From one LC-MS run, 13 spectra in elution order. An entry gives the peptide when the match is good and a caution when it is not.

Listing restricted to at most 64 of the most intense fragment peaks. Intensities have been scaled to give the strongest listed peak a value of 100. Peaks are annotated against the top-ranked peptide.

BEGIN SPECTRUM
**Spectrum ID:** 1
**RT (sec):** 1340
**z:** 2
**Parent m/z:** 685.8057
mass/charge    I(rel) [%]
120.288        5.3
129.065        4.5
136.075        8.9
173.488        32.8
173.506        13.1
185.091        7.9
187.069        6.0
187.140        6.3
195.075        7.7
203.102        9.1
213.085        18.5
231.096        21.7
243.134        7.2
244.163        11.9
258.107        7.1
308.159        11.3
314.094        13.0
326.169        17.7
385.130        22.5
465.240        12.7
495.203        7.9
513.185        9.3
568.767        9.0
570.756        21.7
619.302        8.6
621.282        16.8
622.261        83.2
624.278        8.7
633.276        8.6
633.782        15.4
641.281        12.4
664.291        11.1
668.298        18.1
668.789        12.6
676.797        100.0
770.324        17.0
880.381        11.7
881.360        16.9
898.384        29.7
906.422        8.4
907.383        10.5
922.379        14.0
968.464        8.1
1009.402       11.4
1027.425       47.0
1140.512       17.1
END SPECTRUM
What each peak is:
y3 +GE[+21.9819]S: 314.094
y4 +A: 385.130
y5 +Q: 513.185
y6 +K: 641.281
y7 +E: 770.324
y8 +Q: 898.384
y9 +E: 1027.425
y10 +I: 1140.512
y10++: 570.756
y11++ +T: 621.282
b2 +ET: 231.096
b11++: 633.276
y8-H2O: 880.381
y8-NH3: 881.360
y9-H2O: 1009.402
b2-H2O: 213.085
b3-H2O: 326.169
b8-H2O: 968.464
b11-H2O++: 624.278
a2: 203.102
parent-H2O++: 676.797
int AG: 129.065
int IE: 243.134
int EQ: 258.107
Hits:
- ETIEQEKQAGES with a sodium ion in place of a proton (+21.982 Da); the site is not settled: 0.90
Protein match: Thymosin beta-4 (Tmsb4x, P20065)

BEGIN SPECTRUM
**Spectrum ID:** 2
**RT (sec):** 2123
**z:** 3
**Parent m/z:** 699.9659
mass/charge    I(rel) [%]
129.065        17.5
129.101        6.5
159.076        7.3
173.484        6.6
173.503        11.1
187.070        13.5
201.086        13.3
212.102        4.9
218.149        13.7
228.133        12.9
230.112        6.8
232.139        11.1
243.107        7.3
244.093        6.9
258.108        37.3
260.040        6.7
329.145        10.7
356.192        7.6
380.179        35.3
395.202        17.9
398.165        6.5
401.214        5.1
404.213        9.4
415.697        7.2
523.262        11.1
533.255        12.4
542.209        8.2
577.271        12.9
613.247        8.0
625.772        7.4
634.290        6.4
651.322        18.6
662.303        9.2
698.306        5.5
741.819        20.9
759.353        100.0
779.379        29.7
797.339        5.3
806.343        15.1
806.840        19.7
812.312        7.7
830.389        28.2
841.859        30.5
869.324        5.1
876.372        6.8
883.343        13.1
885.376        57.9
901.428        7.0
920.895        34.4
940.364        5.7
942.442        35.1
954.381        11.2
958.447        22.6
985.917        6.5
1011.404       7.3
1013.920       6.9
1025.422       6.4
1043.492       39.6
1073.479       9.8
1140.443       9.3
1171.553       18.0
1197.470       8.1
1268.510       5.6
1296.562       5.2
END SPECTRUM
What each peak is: no assignments
Hits: not identified

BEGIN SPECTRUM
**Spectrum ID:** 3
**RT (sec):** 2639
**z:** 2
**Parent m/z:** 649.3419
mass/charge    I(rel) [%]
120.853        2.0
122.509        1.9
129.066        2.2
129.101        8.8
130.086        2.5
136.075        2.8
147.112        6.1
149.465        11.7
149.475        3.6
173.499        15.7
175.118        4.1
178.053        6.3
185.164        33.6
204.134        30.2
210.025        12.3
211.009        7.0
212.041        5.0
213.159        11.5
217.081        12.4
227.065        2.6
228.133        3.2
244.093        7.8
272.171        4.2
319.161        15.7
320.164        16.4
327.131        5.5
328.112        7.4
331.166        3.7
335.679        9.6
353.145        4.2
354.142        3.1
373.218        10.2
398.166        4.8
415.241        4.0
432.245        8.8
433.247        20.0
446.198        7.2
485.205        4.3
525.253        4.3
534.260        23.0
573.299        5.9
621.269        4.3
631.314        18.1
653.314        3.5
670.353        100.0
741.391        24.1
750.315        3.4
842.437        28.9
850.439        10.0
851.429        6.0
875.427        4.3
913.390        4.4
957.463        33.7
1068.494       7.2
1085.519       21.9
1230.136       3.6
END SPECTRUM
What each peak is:
y1 +R: 175.118
y2 +P: 272.171
y3 +T: 373.218
y5 +AE: 573.299
y6 +P: 670.353
y6++: 335.679
y7 +A: 741.391
y8 +T: 842.437
y9 +D: 957.463
y10 +Q: 1085.519
b2 +LV: 213.159
y6-NH3: 653.314
y10-NH3: 1068.494
y10-H2O++: 534.260
a2: 185.164
int DT: 217.081
int VQ: 228.133
int QD: 244.093
Hits:
- LVQDTAPAETPR: 0.99
Monoisotopic mass: 1296.6674 Da | Precursor error: +1.4 ppm | Protein match: Heme oxygenase 1 (Hmox1, P14901)

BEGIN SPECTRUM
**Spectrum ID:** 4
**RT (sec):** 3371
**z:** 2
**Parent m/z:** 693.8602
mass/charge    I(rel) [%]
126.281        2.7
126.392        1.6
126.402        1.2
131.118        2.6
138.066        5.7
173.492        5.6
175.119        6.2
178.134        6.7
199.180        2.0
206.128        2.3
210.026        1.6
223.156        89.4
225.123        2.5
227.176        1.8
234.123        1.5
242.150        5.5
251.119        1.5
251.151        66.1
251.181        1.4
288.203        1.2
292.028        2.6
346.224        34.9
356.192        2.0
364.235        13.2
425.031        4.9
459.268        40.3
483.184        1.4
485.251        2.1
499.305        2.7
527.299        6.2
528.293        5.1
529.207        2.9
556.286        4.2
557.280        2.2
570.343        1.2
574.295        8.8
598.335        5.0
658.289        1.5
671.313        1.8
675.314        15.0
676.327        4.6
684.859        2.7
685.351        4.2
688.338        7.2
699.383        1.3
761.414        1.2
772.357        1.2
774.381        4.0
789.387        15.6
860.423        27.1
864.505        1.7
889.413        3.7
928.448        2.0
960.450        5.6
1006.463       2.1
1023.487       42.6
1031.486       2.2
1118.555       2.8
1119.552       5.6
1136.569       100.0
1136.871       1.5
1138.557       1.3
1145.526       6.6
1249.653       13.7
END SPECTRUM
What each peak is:
y1 +R: 175.119
y2 +I: 288.203
y4 +GN: 459.268
y5 +N[+0.9840]: 574.295
y6 +N: 688.338
y7 +T: 789.387
y8 +A: 860.423
y9 +Y: 1023.487
y10 +L: 1136.569
y11 +I: 1249.653
b2 +HI: 251.151
b3 +L: 364.235
b4 +Y: 527.299
b5 +A: 598.335
b6 +T: 699.383
b8 +NN[+0.9840]: 928.448
y6-NH3: 671.313
y7-NH3: 772.357
y9-NH3: 1006.463
y10-H2O: 1118.555
y10-NH3: 1119.552
b3-H2O: 346.224
a2: 223.156
a4: 499.305
a5: 570.343
parent-H2O++: 684.859
parent-NH3++: 685.351
int IL-CO: 199.180
int IL: 227.176
Hits:
- HILYATNN[+0.9840]GNIR: 0.99
Monoisotopic mass: 1385.7052 Da | Precursor error: +0.5 ppm | Protein match: Nitric oxide synthase, inducible (Nos2, P29477)

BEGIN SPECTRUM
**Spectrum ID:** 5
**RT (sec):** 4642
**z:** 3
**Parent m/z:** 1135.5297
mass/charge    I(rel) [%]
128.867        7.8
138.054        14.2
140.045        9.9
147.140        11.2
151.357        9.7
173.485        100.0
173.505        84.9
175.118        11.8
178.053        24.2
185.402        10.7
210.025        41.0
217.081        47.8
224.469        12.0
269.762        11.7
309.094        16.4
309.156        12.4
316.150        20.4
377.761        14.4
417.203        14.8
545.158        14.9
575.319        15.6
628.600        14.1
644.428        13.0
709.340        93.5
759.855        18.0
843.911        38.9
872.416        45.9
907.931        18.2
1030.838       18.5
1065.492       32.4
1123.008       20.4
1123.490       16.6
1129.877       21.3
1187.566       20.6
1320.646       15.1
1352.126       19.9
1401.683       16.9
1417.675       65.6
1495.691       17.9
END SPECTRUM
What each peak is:
y1 +R: 175.118
y5: 575.319
y12: 1320.646
y13 +P: 1417.675
y13++: 709.340
y14++ +T: 759.855
y16++ +PA: 843.911
y17++ +G: 872.416
y18++ +A: 907.931
y27++: 1401.683
b2 +SE: 217.081
b3 +V: 316.150
b4 +T: 417.203
b24++: 1187.566
parent-NH3+++: 1129.877
Hits:
- SEVTGETSLEKN[+0.9840]GQEAGPATPTSTTSHMLASER: 0.75
- SEVTGETSLEKNGQ[+0.9840]EAGPATPTSTTSHMLASER: 0.15
Too few site-determining ions to place the modification firmly.

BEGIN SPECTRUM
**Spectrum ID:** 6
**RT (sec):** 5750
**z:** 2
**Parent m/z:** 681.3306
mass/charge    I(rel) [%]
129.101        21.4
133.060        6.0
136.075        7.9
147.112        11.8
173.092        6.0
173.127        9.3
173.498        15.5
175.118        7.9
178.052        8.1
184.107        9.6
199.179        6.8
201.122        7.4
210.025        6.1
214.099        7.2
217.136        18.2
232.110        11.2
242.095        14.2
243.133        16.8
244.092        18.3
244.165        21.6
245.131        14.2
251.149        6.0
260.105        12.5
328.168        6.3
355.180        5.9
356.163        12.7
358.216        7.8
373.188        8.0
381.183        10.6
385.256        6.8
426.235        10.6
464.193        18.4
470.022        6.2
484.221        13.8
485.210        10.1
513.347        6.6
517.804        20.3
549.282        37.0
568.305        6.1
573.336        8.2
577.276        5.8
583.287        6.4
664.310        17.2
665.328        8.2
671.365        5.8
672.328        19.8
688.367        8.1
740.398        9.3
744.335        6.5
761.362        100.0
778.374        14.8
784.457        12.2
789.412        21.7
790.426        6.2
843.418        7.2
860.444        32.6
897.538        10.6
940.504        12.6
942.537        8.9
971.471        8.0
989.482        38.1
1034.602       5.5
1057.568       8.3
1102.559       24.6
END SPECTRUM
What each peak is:
y1 +R: 175.118
y4 +C[+57.0215]IT: 549.282
y5 +N[+0.9840]: 664.310
y6 +P: 761.362
y6++: 381.183
y7 +V: 860.444
y8 +E: 989.482
y9 +I: 1102.559
b2 +QM: 260.105
b3 +I: 373.188
y6-NH3: 744.335
y7-NH3: 843.418
y8-H2O: 971.471
b2-H2O: 242.095
b3-H2O: 355.180
b3-NH3: 356.163
b4-H2O: 484.221
b4-NH3: 485.210
b5-H2O: 583.287
a2: 232.110
parent-H2O++: 672.328
int MI-CO: 217.136
int IE: 243.133
int MI: 245.131
Hits:
- QMIEVPN[+0.9840]C[+57.0215]ITR: 0.99
Monoisotopic mass: 1360.6479 Da | Precursor error: -0.9 ppm

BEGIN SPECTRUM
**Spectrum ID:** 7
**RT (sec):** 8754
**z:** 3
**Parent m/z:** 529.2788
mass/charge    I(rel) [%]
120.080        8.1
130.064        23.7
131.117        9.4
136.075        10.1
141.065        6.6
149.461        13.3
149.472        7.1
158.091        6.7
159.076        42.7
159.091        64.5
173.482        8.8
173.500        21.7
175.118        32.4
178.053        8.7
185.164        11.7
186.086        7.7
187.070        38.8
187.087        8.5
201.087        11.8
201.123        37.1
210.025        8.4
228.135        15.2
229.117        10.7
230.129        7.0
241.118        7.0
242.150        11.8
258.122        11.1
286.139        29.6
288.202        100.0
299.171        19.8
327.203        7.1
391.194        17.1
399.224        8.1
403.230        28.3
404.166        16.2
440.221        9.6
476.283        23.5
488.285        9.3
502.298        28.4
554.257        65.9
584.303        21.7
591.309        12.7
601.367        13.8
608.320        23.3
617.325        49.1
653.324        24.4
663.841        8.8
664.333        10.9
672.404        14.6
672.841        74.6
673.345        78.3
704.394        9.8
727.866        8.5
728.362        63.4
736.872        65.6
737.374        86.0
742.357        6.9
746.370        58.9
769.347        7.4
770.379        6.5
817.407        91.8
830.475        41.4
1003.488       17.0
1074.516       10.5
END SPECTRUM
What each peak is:
y1 +R: 175.118
y4 +TLS: 476.283
y5 +D: 591.309
y6 +L: 704.394
y11++: 672.841
y12++ +Q: 736.872
b2 +IQ: 242.150
b6: 769.347
y1-NH3: 158.091
y4-NH3++: 230.129
y11-H2O++: 663.841
y11-NH3++: 664.333
y12-H2O++: 727.866
y12-NH3++: 728.362
int NVL: 327.203
imm(Y): 136.075
y11++ M+1: 673.345
y12++ M+1: 737.374
Hits:
- IQEYNVLLDTLSR, carrying a sodium ion in place of a proton (+21.982 Da) at an undetermined site: 0.90
Protein match: Alpha-2-macroglobulin receptor-associated protein (Lrpap1, P55302)

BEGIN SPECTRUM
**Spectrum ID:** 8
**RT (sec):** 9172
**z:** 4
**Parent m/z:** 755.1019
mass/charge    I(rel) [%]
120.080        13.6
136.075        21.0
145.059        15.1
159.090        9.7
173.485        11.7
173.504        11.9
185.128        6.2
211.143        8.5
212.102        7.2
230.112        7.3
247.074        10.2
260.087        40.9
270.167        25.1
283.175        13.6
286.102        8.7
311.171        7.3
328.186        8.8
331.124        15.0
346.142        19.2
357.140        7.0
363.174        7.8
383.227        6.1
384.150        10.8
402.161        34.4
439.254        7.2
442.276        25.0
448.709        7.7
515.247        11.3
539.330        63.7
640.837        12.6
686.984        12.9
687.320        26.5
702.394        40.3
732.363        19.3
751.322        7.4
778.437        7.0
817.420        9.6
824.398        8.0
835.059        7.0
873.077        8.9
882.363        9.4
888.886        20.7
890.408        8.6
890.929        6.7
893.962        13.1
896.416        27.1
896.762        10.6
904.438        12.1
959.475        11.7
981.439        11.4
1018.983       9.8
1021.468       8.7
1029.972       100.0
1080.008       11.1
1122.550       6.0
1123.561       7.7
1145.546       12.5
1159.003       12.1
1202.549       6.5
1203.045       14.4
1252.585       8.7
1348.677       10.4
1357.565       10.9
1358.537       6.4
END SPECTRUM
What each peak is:
y4: 442.276
y5 +P: 539.330
y5++: 270.167
y6 +Y: 702.394
y7 +D: 817.420
y8 +S: 904.438
y15++: 888.886
y17++ +GK: 981.439
y18++ +P: 1029.972
y18+++: 686.984
y21++ +DMV: 1202.549
y22+++ +V: 835.059
y24+++ +AI: 896.416
b2 +SG: 145.059
b3 +D: 260.087
b4 +A: 331.124
b5 +A: 402.161
b6 +I: 515.247
y18-NH3++: 1021.468
b5-H2O: 384.150
int AI: 185.128
int PL: 211.143
int DM: 247.074
int PGK: 283.175
int IVD: 328.186
int VDM: 346.142
imm(F): 120.080
imm(Y): 136.075
y18+++ M+1: 687.320
y21++ M+1: 1203.045
Hits:
- SGDAAIVDMVPGKPMC[+57.0215]VESFSDYPPLGR, carrying a sodium ion in place of a proton (+21.982 Da) at an undetermined site: 0.90
Protein match: Elongation factor 1-alpha 1 (Eef1a1, P10126)

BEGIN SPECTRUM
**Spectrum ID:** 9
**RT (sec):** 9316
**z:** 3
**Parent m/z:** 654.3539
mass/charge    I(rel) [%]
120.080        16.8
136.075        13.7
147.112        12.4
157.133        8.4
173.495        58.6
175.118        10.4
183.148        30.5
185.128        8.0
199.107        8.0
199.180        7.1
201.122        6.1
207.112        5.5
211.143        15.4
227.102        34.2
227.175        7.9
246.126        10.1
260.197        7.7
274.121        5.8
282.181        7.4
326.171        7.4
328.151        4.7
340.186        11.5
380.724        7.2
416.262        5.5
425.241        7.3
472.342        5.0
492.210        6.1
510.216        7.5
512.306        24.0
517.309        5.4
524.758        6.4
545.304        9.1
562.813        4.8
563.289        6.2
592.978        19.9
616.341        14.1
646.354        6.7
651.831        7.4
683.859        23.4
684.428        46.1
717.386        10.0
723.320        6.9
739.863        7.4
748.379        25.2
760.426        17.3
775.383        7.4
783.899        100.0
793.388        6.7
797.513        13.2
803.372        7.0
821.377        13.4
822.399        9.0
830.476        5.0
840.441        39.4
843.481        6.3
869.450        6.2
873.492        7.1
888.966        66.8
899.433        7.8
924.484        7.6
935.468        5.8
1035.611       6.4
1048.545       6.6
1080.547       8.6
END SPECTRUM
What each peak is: no assignments
Hits: no peptide assigned

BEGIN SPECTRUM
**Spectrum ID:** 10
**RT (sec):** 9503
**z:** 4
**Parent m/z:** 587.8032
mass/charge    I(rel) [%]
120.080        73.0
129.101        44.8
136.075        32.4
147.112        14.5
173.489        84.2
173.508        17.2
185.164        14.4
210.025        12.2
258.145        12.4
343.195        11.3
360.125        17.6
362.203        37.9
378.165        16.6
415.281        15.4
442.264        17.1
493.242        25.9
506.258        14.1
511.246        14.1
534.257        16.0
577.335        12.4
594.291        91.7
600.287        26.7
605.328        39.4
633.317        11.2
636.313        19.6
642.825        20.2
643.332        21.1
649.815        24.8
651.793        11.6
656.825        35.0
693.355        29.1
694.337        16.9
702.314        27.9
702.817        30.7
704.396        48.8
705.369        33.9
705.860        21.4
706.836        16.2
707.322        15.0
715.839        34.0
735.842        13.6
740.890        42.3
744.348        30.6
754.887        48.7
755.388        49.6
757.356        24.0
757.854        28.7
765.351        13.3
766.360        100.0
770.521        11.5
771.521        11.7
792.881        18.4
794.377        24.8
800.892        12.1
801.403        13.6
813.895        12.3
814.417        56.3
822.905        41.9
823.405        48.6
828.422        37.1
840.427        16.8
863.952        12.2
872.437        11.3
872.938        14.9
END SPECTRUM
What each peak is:
y1 +K: 147.112
y3 +SQ: 362.203
y4 +M: 493.242
y5 +T: 594.291
y6 +V: 693.355
y7 +F: 840.427
y12++: 715.839
y13++ +T: 766.360
y14++ +I: 822.905
y15++ +V: 872.437
b3 +VKD: 343.195
b4 +V: 442.264
b5 +Y: 605.328
b6 +V: 704.396
b10++: 600.287
b11++ +I: 656.825
b13++ +PV: 754.887
b14++ +F: 828.422
y1-H2O: 129.101
y2-NH3: 258.145
y7-NH3: 823.405
y12-H2O++: 706.836
y12-NH3++: 707.322
y13-H2O++: 757.356
y13-NH3++: 757.854
y14-H2O++: 813.895
a5: 577.335
int DVY: 378.165
int KDVY: 506.258
imm(F): 120.080
imm(Y): 136.075
b13++ M+1: 755.388
y15++ M+1: 872.938
Hits:
- VKDVYVITDQIPVFVTMSQK + a calcium ion in place of two protons (+37.947 Da) (site open): 0.90
Protein match: Transmembrane glycoprotein NMB (Gpnmb, Q99P91)

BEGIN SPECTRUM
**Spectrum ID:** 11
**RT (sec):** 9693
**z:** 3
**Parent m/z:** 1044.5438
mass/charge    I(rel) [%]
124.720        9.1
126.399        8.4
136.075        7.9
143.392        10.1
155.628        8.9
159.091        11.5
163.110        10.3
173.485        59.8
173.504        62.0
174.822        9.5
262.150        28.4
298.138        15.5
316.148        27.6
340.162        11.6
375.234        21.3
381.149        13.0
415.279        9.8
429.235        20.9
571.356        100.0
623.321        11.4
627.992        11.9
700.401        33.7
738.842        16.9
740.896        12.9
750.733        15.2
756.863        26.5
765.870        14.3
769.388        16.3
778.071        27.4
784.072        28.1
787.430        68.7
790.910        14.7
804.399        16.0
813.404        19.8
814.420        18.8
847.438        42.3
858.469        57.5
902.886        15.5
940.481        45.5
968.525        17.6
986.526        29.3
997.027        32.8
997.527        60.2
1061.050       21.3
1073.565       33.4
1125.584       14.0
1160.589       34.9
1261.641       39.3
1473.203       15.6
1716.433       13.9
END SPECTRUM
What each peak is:
y2 +SR: 262.150
y3 +L: 375.234
y5 +PV: 571.356
y6 +E: 700.401
y7 +S: 787.430
y8 +A: 858.469
y9 +Q: 986.526
y10 +S: 1073.565
y11 +S: 1160.589
y12 +T: 1261.641
b3 +DSL: 316.148
b4 +L: 429.235
b15++: 765.870
y9-H2O: 968.525
b3-H2O: 298.138
b15-H2O++: 756.863
b16-H2O++: 813.404
Hits:
- DSLLSTSSLVSHDSTLLLTSSQASEPVLSR picked at isotope +1: 0.90
Monoisotopic mass: 3129.6041 Da | Protein match: Phosphoinositide 3-kinase regulatory subunit 5 (Pik3r5, Q5SW28)

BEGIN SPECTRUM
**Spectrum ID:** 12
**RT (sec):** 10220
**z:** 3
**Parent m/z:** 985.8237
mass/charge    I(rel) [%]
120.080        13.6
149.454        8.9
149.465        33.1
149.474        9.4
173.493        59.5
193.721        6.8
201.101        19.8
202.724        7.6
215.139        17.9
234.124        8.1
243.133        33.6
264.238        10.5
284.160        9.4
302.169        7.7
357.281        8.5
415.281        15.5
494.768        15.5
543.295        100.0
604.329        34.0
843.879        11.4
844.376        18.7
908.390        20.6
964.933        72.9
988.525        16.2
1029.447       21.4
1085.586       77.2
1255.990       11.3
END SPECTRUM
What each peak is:
y6: 604.329
y10: 988.525
y10++: 494.768
y11 +P: 1085.586
y11++: 543.295
b3 +TSL: 302.169
b3-H2O: 284.160
imm(F): 120.080
Hits:
- TSLLFEDDAESGSSLFGLPPTSVPSATTK picked at isotope +1: 0.60
- other: 0.40

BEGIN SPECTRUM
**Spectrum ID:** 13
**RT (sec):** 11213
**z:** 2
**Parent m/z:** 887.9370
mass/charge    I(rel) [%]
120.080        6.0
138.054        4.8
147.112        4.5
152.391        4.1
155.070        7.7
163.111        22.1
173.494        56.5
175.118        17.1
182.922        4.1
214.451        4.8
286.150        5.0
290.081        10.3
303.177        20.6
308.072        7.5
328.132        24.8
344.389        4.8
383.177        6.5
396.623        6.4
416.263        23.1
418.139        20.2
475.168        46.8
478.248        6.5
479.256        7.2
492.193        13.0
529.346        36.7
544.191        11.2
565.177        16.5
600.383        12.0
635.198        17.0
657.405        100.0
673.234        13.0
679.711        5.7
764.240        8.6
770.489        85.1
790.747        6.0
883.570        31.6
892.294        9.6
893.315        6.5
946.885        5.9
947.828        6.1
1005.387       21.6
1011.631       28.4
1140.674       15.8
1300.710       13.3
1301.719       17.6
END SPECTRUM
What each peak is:
y1 +R: 175.118
y2 +Q: 303.177
y3 +L: 416.263
y4 +L: 529.346
y5 +A: 600.383
y6 +G: 657.405
y7 +L: 770.489
y8 +I: 883.570
y9 +Q: 1011.631
y10 +E: 1140.674
y11 +C[+57.0215]: 1300.710
b3 +C[+39.9949]LA: 328.132
b4 +M[+15.9949]: 475.168
b5 +C[+57.0215]: 635.198
b6 +E: 764.240
b7 +Q: 892.294
b8 +I: 1005.387
y2-NH3: 286.150
int C[+57.0215]E: 290.081
int M[+15.9949]C[+57.0215]: 308.072
int C[+57.0215]EQ: 418.139
int LAM[+15.9949]C[+57.0215]: 492.193
int M[+15.9949]C[+57.0215]EQ: 565.177
y11 M+1: 1301.719
Hits:
- C[+39.9949]LAM[+15.9949]C[+57.0215]EQILGALLQR: 0.70
- other: 0.30

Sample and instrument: The sample is from Mus musculus. The study asks why tumor-associated macrophages cross-present antigens poorly, linking this to hyperactive lysosomal cysteine protease activity, and tests a lysosome-targeted DNA nanodevice (E64-DNA) that inhibits these proteases in mouse tumor models. Proteomics compared whole-cell lysates of M1 and M2 bone marrow-derived macrophages and sorted M1-like and M2-like tumor-associated macrophages. The proteins had been digested by trypsin. Instrument and fragmentation method: Orbitrap Fusion Lumos, HCD.